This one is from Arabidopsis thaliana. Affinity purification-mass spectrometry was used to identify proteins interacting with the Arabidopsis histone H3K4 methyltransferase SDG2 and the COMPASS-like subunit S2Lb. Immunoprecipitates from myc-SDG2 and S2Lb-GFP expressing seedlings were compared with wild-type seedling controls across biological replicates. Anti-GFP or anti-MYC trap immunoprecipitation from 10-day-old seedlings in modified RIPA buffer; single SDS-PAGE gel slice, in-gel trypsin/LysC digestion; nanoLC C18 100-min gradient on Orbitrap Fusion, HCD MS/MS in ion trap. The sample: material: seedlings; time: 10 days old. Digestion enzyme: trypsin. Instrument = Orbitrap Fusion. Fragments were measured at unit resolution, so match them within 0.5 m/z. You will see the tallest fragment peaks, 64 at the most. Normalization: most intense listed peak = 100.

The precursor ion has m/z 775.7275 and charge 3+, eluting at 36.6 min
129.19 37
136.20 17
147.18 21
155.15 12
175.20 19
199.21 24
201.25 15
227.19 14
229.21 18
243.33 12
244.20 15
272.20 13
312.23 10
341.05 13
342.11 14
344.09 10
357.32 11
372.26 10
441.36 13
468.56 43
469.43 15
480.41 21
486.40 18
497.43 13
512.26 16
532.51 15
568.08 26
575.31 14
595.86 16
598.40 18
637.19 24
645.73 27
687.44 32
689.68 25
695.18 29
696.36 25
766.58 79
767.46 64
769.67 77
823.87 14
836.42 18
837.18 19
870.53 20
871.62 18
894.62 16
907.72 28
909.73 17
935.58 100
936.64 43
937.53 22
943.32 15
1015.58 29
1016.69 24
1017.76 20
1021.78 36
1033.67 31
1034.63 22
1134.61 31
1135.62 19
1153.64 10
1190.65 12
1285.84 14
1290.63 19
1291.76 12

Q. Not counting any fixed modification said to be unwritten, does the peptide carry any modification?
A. No, there is none to report.

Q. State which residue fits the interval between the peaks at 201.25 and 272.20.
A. Observed difference: 70.95. Matching residue: alanine (A). Residue mass: 71.04.

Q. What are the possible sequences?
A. SLAQTGHEISHEVLISDVDFK
ID confidence: very strong, 98%
Also possible: none

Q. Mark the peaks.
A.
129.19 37 y1-H2O
136.20 17 ?
147.18 21 y1
155.15 12 ?
175.20 19 ?
199.21 24 ?
201.25 15 b2
227.19 14 ?
229.21 18 ?
243.33 12 ?
244.20 15 a3
272.20 13 b3
312.23 10 y5^2
341.05 13 ?
342.11 14 ?
344.09 10 ?
357.32 11 ?
372.26 10 a4
441.36 13 ?
468.56 43 ?
469.43 15 ?
480.41 21 ?
486.40 18 ?
497.43 13 ?
512.26 16 ?
532.51 15 ?
568.08 26 ?
575.31 14 ?
595.86 16 ?
598.40 18 ?
637.19 24 ?
645.73 27 b12^2
687.44 32 ?
689.68 25 ?
695.18 29 ?
696.36 25 ?
766.58 79 ?
767.46 64 ?
769.67 77 precursor-H2O^3
823.87 14 ?
836.42 18 ?
837.18 19 ?
870.53 20 ?
871.62 18 ?
894.62 16 ?
907.72 28 ?
909.73 17 b17^2
935.58 100 ?
936.64 43 ?
937.53 22 ?
943.32 15 ?
1015.58 29 ?
1016.69 24 ?
1017.76 20 ?
1021.78 36 ?
1033.67 31 ?
1034.63 22 ?
1134.61 31 ?
1135.62 19 ?
1153.64 10 ?
1190.65 12 ?
1285.84 14 ?
1290.63 19 b12
1291.76 12 b12 M+1

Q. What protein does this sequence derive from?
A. EH domain-containing protein 1 (EHD1, Q94CF0), residues 81 to 101; it is shared, with other genes numbering 2.